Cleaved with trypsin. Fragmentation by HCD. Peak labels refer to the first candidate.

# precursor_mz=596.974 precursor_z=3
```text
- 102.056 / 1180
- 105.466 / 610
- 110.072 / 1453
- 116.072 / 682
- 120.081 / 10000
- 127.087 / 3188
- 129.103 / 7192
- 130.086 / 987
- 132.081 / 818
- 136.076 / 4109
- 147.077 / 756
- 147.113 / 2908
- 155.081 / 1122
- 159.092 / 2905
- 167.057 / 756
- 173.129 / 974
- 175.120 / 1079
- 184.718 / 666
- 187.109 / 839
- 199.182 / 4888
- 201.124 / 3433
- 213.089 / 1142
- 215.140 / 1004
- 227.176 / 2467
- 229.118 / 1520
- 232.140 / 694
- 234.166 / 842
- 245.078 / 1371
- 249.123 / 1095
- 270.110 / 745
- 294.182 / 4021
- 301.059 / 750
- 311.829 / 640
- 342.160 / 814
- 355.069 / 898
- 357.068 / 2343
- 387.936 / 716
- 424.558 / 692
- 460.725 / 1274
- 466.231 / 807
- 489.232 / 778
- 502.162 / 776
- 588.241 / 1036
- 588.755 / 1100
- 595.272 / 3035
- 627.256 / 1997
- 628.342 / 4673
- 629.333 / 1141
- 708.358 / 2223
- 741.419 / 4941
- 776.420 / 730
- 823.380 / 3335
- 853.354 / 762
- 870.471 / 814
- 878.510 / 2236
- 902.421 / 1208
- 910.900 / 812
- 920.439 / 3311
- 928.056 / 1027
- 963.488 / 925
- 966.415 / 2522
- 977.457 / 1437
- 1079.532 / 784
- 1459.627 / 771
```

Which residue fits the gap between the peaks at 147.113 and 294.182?
The spacing of 147.069 matches phenylalanine (F), whose residue mass is 147.068.

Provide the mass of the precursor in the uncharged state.
Neutral mass = 3 × (m/z − 1.00728) = 1787.900 Da.

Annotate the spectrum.
| m/z | ion |
|---|---|
| 102.056 | immonium E |
| 120.081 | immonium F |
| 129.103 | y1-H2O |
| 130.086 | y1-NH3 |
| 147.113 | y1 |
| 270.110 | int(GPN[Deamidated]) |
| 294.182 | y2 |
| 460.725 | y8²⁺ |
| 466.231 | y4 |
| 489.232 | y9²⁺ |
| 595.272 | y5 |
| 628.342 | b6 |
| 708.358 | y6 |
| 741.419 | b7 |
| 823.380 | y7 |
| 902.421 | y8-H2O |
| 920.439 | y8 |
| 977.457 | y9 |

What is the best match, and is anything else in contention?
VKGDLDIAGPN[Deamidated]LEGDFK - 0.99

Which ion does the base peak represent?
m/z: 120.081 | Ion: immonium F | Description: the immonium ion of phenylalanine